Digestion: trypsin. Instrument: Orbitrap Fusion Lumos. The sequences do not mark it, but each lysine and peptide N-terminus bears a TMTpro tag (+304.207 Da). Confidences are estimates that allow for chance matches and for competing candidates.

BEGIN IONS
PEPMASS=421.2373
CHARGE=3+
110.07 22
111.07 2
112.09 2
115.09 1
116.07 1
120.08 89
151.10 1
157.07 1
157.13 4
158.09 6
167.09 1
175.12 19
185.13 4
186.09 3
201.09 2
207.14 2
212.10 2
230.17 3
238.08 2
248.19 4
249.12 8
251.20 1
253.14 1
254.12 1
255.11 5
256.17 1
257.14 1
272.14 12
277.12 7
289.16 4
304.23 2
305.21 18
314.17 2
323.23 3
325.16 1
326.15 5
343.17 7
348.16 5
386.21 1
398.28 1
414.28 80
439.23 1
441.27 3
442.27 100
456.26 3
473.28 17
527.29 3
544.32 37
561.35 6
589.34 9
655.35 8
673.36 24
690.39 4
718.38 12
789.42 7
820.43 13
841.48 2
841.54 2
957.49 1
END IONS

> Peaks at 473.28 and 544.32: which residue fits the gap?
The separation is 71.04, consistent with alanine (A) at residue mass 71.04.

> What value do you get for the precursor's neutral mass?
It is 1260.690 Da, since (m/z − 1.00728) × 3 gives that value.

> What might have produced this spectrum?
1) HFEALANR, 99%

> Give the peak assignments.
110.07 (imm. H), 112.09 (imm. R-NH3), 120.08 (imm. F), 157.13 (int. AL-CO), 158.09 (y1-NH3), 175.12 (y1), 185.13 (int. AL), 186.09 (int. AN), 201.09 (int. EA), 249.12 (int. FE-CO), 256.17 (int. ALA), 272.14 (y2-NH3), 277.12 (int. FE), 289.16 (y2), 305.21 (whole tag), 314.17 (int. EAL), 343.17 (y3-NH3), 348.16 (int. FEA), 386.21 (b4-H2O++), 414.28 (a1), 442.27 (b1), 456.26 (y4-NH3), 473.28 (y4), 527.29 (y5-NH3), 544.32 (y5), 561.35 (a2), 589.34 (b2), 655.35 (y6-H2O), 673.36 (y6), 690.39 (a3), 718.38 (b3), 789.42 (b4), 820.43 (y7)

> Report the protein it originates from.
Protein transport protein Sec23A (Sec23a, Q01405), residues 330 to 337.

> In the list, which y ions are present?
y1, y2, y4, y5, y6 and y7.

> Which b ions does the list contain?
b1, b2, b3 and b4.